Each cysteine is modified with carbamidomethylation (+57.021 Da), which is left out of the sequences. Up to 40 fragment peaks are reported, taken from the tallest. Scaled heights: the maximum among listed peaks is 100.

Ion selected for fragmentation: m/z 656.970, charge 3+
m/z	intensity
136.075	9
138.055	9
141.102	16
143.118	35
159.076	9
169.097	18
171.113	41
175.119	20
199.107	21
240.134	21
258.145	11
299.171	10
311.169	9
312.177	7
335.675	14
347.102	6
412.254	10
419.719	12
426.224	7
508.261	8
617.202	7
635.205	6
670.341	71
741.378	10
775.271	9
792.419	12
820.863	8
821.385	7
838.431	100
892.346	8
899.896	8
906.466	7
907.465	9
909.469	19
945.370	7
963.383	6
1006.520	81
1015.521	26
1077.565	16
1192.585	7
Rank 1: VASASGGSCDAPAPAPFNHR, 99%
Modifications: only the fixed ones; Formula: C82H125N27O28S; Calculated monoisotopic mass: 1967.8908 Da; Explained intensity: 79%; Backbone bonds with an ion: 13 of 19; Protein: Drebrin (Dbn1, Q9QXS6); Protein positions: 300-319; Taxon: Mus musculus; Measured neutral mass: 1967.888 Da; Stretches of unproven order: V1-A2, S5-C9, P16-F17
Annotation:
  141.102 int AP-28
  143.118 a2
  159.076 int AS
  169.097 int AP
  171.113 b2
  175.119 y1
  240.134 b3-18
  258.145 b3
  311.169 b4-18
  312.177 y2
  335.675 y5^2+
  347.102 int CDA
  419.719 y7^2+
  426.224 y3
  670.341 y5
  741.378 y6
  820.863 y16^2+
  838.431 y7
  892.346 b10
  899.896 y18^2+
  909.469 y8
  945.370 b11-18
  963.383 b11
  1006.520 y9
  1077.565 y10
  1192.585 y11

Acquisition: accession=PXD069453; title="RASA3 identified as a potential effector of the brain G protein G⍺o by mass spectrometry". Organism(s): Mus musculus. The sample: material: whole brain lysate immunoprecipitate; treatment: anti-Gαo IP, GTPγS; dose: 100 µM nucleotide; extract: gel plug in-gel tryptic digest. Digestion: trypsin. Peptides were fragmented with HCD and the spectra were recorded on Q Exactive Plus.